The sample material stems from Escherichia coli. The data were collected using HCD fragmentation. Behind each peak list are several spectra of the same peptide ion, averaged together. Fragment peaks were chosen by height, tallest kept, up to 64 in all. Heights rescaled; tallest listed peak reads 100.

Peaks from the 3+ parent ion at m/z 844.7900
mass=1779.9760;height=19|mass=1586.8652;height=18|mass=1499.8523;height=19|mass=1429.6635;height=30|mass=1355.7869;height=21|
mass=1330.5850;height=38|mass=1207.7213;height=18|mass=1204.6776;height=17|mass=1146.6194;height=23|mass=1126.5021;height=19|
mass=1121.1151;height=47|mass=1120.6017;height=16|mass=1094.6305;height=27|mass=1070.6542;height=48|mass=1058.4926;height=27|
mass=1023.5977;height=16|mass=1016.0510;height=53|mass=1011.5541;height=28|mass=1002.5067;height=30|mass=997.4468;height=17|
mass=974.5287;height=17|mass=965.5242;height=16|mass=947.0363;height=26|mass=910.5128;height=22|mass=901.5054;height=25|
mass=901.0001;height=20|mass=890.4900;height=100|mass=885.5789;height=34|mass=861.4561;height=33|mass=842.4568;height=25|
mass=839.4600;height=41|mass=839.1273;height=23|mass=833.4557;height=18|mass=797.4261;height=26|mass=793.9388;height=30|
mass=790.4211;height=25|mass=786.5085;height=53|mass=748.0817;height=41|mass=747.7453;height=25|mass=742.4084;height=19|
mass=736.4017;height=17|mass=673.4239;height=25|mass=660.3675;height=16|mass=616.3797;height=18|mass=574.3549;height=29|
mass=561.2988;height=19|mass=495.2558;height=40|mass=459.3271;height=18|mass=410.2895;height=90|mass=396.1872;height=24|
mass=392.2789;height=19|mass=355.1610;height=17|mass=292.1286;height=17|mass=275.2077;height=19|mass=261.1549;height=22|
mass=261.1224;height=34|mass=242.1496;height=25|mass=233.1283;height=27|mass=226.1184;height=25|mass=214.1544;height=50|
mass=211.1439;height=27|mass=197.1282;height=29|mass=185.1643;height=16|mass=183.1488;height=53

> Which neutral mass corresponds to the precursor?
With 1.00728 as the proton mass, (m/z − 1.00728) × 3 = 2531.348 Da.

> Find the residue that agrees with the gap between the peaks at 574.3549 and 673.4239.
With a residue mass of 99.0684, valine (V) matches the gap of 99.0690.

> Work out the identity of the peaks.
275.2077 = y2 +KK, 459.3271 = y4 +AI, 574.3549 = y5 +D, 673.4239 = y6 +V, 786.5085 = y7 +L, 885.5789 = y8 +V, 1070.6542 = y10 +GQ, 1355.7869 = y13 +GDL, 1499.8523 = y15 +GS, 1586.8652 = y16 +S, 793.9388 = y16²⁺, 901.0001 = y18²⁺ +TL, 965.5242 = y19²⁺ +E, 1016.0510 = y20²⁺ +T, 1121.1151 = y22²⁺ +PI, 747.7453 = y22³⁺, 292.1286 = b3 +AGY, 748.0817 = y22³⁺ 13C, 901.5054 = y18²⁺ 13C

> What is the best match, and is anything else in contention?
1) AGYPITETLSGSGDLGQVLVDAIKK (almost certain, 99%)